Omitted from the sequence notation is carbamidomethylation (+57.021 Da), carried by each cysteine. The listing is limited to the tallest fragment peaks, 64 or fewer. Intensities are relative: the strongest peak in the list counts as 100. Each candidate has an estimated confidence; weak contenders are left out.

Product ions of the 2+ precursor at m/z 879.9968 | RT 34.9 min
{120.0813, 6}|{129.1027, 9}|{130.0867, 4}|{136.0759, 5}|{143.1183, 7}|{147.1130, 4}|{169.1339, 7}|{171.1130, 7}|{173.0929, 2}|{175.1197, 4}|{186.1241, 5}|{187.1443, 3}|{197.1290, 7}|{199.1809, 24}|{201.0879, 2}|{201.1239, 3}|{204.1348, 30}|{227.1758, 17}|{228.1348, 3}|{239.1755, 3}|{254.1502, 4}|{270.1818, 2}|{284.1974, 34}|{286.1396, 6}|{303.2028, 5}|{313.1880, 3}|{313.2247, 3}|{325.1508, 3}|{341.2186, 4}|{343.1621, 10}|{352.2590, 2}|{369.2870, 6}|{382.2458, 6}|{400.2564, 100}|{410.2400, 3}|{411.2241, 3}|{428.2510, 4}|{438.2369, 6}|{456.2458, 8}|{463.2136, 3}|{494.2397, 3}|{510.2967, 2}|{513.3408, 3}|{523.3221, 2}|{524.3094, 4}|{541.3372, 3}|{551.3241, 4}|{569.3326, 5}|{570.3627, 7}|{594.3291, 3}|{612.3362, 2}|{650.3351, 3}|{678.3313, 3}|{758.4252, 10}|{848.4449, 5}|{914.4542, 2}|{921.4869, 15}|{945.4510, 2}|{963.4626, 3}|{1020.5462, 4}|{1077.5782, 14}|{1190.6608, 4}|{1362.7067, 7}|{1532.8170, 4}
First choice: ILGLGDLGVYGMGIPVGK
Confidence in the match: very strong, 99%
PTMs: none
Chemical formula: C81H135N19O22S
Error: +2.3 ppm
Intensity explained: 78%
Source protein: NAD-dependent malic enzyme, mitochondrial (ME2, P23368)
Organism: Homo sapiens
Neutral mass: 1757.979 Da
Stretches of unproven order: G5-D6, G8-V9, G11-M12
Ion assignments:
147.11: y1
204.13: y2
303.20: y3
400.26: y4
513.34: y5
570.36: y6
758.43: y8
921.49: y9
1077.58: y11
1190.66: y12
1362.71: y14
1532.82: y16
227.18: b2
284.20: b3
569.33: b6
129.10: y1-H2O
130.09: y1-NH3
186.12: y2-H2O
382.25: y4-H2O
551.32: b6-H2O
199.18: a2
541.34: a6
143.12: internal LG-CO
169.13: internal PV-CO
171.11: internal LG
197.13: internal PV
228.13: internal GLG
254.15: internal PVG
270.18: internal LGV
286.14: internal LGD
341.22: internal LGLG
343.16: internal GLGD
136.08: Y immonium

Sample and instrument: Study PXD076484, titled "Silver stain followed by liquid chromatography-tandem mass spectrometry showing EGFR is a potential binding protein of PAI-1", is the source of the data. Sample from Homo sapiens. Conditions of this sample: strain: Panc-1; material: pancreatic ductal adenocarcinoma cells; treatment: pull-down with bait Flag-PAI-1; extract: anti-Flag immunoprecipitate. Proteolysis was carried out with trypsin. The instrument was Q Exactive Plus, and the fragmentation method was HCD.